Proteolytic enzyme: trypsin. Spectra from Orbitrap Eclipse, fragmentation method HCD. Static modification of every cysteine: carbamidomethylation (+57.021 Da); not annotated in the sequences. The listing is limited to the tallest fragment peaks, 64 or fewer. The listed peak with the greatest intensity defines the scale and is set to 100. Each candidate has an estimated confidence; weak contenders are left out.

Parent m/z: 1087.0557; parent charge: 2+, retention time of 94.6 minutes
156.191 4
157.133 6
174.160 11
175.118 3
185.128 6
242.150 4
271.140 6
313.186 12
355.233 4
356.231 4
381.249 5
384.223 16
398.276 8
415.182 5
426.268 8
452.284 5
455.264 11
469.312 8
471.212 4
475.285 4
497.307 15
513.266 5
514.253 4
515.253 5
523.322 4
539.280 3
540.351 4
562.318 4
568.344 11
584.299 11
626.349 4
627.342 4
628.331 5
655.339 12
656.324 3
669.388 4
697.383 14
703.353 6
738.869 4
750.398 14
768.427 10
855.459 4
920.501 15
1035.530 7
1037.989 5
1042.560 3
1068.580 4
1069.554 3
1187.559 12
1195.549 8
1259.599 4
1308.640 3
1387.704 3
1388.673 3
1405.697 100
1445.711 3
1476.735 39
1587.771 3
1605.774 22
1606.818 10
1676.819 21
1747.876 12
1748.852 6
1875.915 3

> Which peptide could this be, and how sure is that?
AILGAAAEAPLCDGLSTSSLQK
Assignment confidence: very high
Close rivals: nothing close

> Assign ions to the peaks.
157.133 → a2
185.128 → b2
242.150 → internal LQ
271.140 → internal GAAA
313.186 → internal LGAA
355.233 → b4
398.276 → a5
426.268 → b5
469.312 → a6
475.285 → y4
497.307 → b6
540.351 → a7
562.318 → y5
568.344 → b7
669.388 → a8
697.383 → b8
703.353 → y13²⁺
738.869 → y14²⁺
750.398 → y7
768.427 → b9
920.501 → y9
1035.530 → y10
1195.549 → y11
1308.640 → y12
1388.673 → y13-NH3
1405.697 → y13
1476.735 → y14
1587.771 → y15-H2O
1605.774 → y15
1676.819 → y16
1875.915 → y19

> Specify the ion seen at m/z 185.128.
m/z 185.128: b2, the first 2 residues (AI), charge 1+.

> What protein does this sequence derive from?
Liprin-beta-1 isoform X1 (Ppfibp1, A0A9J7H8G1), residues 417 to 438; number of other genes with the same peptide: 1.

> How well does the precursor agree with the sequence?
The calculated m/z equals 1087.0621; accordingly, the error equals -5.9 ppm.

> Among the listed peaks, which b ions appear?
b2, b4, b5, b6, b7, b8 and b9.